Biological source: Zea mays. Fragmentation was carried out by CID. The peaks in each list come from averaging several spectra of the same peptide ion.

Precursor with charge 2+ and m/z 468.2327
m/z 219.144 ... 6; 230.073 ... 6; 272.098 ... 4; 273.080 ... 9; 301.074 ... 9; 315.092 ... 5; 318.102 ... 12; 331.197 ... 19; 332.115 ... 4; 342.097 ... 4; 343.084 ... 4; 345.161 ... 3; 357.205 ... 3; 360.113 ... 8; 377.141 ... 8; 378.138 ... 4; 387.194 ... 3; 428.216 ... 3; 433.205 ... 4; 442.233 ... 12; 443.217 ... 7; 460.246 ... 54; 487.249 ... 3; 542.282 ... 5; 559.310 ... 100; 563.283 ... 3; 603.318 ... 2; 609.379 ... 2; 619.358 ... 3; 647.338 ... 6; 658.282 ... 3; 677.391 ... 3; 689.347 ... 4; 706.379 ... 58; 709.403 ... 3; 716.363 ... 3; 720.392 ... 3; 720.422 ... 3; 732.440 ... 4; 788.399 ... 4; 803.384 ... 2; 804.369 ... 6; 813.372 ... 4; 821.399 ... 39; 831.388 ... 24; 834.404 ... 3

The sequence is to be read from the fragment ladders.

The precursor has m/z 468.2327 and charge 2+, which gives a neutral mass of 934.451 Da.

y ions read from the C-terminal end; the starting point is water plus a proton (19.018):
y? 331.197: +312.179 = a stretch of undetermined residues
y? 460.246: +129.049 = E
y? 559.310: +99.064 = V
y? 706.379: +147.069 = F
y? 821.399: +115.020 = D
MH+ minus the last y ion: 114.06 = N

b ions: N-terminus first, starting mass one proton (1.007):
b2 230.073: +229.066 = possibly D + N (order not shown)
b3 377.141: +147.068 = F

That gives NDFVE[312.179]; these steps do not settle the rest.

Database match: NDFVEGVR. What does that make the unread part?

312.179 Da is GVR, whose residues add up to 312.191.
Total: 934.451 Da calculated, 934.451 Da from the precursor.

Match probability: 99%
Ions assigned: b2 (230.073), y3 (331.197), b3-NH3 (360.113), b3 (377.141), b3 isotope (378.138), int(FVEG) (433.205), y4-H2O (442.233), y4-NH3 (443.217), y4 (460.246), y5-NH3 (542.282), y5 (559.310), y6-NH3 (689.347), y6 (706.379), y7-H2O (803.384), y7-NH3 (804.369), y7 (821.399)